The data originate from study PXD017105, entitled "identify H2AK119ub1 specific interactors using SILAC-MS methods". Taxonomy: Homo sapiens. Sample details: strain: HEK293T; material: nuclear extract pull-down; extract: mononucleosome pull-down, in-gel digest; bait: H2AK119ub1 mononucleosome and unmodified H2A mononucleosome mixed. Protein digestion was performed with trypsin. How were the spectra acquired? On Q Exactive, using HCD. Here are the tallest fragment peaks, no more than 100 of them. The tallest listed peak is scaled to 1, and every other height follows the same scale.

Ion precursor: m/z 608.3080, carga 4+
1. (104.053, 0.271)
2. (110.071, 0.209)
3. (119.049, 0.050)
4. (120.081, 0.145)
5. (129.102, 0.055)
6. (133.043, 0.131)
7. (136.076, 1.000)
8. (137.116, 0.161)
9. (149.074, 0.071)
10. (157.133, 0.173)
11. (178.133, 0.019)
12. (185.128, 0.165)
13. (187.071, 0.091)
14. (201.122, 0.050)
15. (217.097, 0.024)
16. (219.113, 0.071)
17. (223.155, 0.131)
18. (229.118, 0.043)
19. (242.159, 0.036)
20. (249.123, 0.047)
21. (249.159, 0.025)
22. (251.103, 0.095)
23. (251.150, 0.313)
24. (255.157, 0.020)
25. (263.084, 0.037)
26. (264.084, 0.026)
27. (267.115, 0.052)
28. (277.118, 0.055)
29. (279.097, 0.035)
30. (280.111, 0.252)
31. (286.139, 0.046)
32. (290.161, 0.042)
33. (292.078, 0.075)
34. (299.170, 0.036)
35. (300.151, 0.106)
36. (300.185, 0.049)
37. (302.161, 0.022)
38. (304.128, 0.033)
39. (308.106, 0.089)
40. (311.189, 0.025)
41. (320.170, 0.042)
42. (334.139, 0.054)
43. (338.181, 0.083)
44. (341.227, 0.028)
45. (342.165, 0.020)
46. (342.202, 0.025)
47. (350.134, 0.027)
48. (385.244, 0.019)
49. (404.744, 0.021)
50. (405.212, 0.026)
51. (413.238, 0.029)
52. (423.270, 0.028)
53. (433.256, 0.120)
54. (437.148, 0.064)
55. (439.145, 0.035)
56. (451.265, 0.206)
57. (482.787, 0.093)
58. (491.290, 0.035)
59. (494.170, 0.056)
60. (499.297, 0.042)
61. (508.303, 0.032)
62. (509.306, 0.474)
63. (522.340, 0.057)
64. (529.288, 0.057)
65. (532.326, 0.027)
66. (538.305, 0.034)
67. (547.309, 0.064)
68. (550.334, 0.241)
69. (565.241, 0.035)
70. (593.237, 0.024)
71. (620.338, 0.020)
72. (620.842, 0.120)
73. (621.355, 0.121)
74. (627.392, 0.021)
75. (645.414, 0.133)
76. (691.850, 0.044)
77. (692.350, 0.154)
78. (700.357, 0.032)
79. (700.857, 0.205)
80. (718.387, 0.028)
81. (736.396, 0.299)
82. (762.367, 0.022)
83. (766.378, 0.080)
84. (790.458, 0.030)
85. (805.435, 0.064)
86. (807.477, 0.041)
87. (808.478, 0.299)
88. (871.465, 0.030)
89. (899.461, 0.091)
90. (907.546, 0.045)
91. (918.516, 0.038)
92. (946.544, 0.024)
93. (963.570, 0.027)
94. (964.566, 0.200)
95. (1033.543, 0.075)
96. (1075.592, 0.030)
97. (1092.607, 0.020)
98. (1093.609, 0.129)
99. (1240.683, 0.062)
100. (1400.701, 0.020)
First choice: HLSLVADYMC[Carbamidomethyl]FEGVYK[Label:13C(6)15N(2)]PLNR[Label:13C(6)15N(4)]
Confidence: 99%
Other possibilities: none found
Molecular formula: C97[13C]12H166N22[15N]6O30S2; Calculated mass: 2429.1991 Da; Precursor mass error: +1.6 ppm; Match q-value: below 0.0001; Observed mass: 2429.203 Da
Explained peaks: Imm-Y (136.08); y4 (509.31); b2 (251.15); y6 (808.48); b7 (736.40); Imm-M (104.05); int C[Carbamidomethyl]F-CO (280.11); b5 (550.33); Imm-H (110.07); b4 (451.27); y11²⁺ (700.86); y8 (964.57); y1 (185.13); y11-NH3²⁺ (692.35); Imm-F (120.08); y5 (645.41); a2 (223.16); Imm-C(cam) (133.04); y9 (1093.61); b4-H2O (433.26); y10²⁺ (620.84); int DY-CO (251.10); y8²⁺ (482.79); b8 (899.46); int AD (187.07); int C[Carbamidomethyl]F (308.11); b3 (338.18); y12²⁺ (766.38); int MC[Carbamidomethyl] (292.08); y9²⁺ (547.31); int C[Carbamidomethyl]FE (437.15); y10 (1240.68); a5 (522.34); int C[Carbamidomethyl]FEG (494.17); int FE (277.12); int FEG (334.14); int LS (201.12); int FE-CO (249.12); int VAD (286.14); y7 (907.55); y11-H2O²⁺ (691.85); b3-H2O (320.17); y2 (299.17); int DY (279.10); int MC[Carbamidomethyl]F (439.15); y9-H2O²⁺ (538.31); y9-H2O (1075.59); a8 (871.47); a4 (423.27); b7-H2O (718.39); int ADY (350.13); b5-H2O (532.33); int MC[Carbamidomethyl]-CO (264.08); b6²⁺ (311.19); y6²⁺ (404.74); y4²⁺ (255.16); y11 (1400.70)